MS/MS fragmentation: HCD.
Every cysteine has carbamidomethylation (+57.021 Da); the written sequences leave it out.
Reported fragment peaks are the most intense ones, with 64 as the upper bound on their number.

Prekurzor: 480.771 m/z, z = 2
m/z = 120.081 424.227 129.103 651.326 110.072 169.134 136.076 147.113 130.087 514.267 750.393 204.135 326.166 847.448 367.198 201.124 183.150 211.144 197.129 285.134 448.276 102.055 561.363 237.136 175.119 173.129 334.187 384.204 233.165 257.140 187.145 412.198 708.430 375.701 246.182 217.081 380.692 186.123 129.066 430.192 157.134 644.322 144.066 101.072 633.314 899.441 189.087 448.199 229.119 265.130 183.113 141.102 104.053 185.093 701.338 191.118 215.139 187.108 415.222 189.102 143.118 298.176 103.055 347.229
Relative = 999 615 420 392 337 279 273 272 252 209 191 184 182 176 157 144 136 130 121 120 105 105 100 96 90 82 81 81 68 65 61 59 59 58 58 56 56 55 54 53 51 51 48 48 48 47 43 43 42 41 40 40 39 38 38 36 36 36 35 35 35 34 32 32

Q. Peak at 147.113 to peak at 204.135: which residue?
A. The distance between the peaks is 57.022, which fits the residue mass of glycine (G), 57.021.

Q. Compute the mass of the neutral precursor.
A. Mass (neutral) 959.527 Da, computed as (m/z − 1.00728) × 2.

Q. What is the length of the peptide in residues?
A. Length: 8 residues.

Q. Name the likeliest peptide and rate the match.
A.
  LPVHFYGK	99%

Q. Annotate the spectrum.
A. 147.113 y1; 204.135 y2; 367.198 y3; 514.267 y4; 651.326 y5; 326.166 y5(2+); 750.393 y6; 375.701 y6(2+); 847.448 y7; 424.227 y7(2+); 211.144 b2; 129.103 y1-H2O; 130.087 y1-NH3; 186.123 y2-H2O; 187.108 y2-NH3; 183.150 a2; 169.134 PV-CO internal; 197.129 PV internal; 237.136 VH internal; 257.140 HF-CO internal; 285.134 HF internal; 334.187 PVH internal; 384.204 VHF internal; 448.199 HFY internal; 644.322 PVHFY internal; 701.338 PVHFYG internal; 110.072 immonium H; 120.081 immonium F; 136.076 immonium Y

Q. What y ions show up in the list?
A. y1, y2, y3, y4, y5, y6 and y7.